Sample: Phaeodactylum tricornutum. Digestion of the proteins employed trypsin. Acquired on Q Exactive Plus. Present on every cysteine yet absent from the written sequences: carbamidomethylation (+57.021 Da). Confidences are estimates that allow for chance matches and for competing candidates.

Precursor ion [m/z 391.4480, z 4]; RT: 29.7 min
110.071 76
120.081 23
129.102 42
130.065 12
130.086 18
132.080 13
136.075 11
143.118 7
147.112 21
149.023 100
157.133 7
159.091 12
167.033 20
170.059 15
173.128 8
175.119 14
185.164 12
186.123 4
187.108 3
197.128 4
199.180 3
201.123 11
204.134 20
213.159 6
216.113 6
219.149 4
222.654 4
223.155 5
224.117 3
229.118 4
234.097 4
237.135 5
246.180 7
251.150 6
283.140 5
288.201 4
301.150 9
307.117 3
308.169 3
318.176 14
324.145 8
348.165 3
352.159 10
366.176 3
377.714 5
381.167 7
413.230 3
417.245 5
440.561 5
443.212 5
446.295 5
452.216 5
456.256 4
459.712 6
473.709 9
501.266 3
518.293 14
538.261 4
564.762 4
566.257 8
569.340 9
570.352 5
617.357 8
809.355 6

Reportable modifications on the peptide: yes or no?
None.

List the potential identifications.
GWHLDEAHVTVNGK (prob. 99%)

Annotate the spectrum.
immonium H 110.071
y1-H2O 129.102
y1-NH3 130.086
y1 147.112
immonium W 159.091
y2-H2O 186.123
y2-NH3 187.108
y2 204.134
a2 216.113
y3-NH3 301.150
int. AHV 308.169
y3 318.176
int. HLD 366.176
y7(2+) 377.714
b3 381.167
y8(2+) 413.230
y4 417.245
y12(3+) 440.561
b8(2+) 473.709
y5-NH3 501.266
y5 518.293
b10-H2O(2+) 564.762
y6 617.357
b7 809.355